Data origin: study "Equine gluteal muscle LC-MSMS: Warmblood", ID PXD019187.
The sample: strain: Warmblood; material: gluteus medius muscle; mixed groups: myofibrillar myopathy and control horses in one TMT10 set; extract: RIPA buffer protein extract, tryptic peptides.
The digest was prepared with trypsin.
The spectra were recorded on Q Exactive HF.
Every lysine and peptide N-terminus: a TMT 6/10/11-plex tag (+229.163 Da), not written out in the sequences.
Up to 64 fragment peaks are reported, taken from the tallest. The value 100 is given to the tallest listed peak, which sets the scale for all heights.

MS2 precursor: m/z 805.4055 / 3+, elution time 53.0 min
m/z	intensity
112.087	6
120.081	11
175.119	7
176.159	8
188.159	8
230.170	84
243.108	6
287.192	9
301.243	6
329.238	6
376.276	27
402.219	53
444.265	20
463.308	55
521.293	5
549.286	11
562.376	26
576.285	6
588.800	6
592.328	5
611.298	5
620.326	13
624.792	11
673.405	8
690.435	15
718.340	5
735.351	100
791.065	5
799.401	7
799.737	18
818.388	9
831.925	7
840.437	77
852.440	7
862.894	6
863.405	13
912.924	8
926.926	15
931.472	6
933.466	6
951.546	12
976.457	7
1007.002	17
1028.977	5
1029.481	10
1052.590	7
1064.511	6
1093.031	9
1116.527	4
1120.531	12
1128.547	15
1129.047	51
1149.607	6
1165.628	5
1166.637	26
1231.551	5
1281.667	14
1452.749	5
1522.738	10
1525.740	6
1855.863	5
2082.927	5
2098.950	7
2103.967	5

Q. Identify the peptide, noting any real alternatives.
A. GDFADAGNRDNTFNQVSK
Confidence in the match: 99%

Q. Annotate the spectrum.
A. 112.087 is imm. R-NH3, 120.081 is imm. F, 230.170 is tag ion, 243.108 is int NQ, 287.192 is b1, 376.276 is y1, 402.219 is b2, 463.308 is y2, 521.293 is a3, 549.286 is b3, 562.376 is y3, 592.328 is a4, 620.326 is b4, 624.792 is b10 2+, 673.405 is y4-NH3, 690.435 is y4, 735.351 is b5, 799.401 is precursor-H2O 3+, 799.737 is precursor-NH3 3+, 831.925 is y13-NH3 2+, 840.437 is y13 2+, 862.894 is b14 2+, 863.405 is b7, 926.926 is b15 2+, 933.466 is y15 2+, 951.546 is y6, 976.457 is b16 2+, 1007.002 is y16 2+, 1052.590 is y7, 1064.511 is y17 2+, 1116.527 is b9-NH3, 1149.607 is y8-NH3, 1166.637 is y8, 1231.551 is b10-NH3, 1281.667 is y9

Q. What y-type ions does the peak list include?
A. y1, y2, y3, y4, y6, y7, y8, y9, y13, y15, y16 and y17.

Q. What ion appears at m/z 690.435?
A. The m/z 690.435 peak is y4, meaning the last 4 residues (QVSK), charge 1+.

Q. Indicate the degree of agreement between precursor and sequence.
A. Calculation gives m/z 805.4082, hence an error of -3.4 ppm.

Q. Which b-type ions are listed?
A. b1, b2, b3, b4, b5, b7, b10, b14, b15 and b16.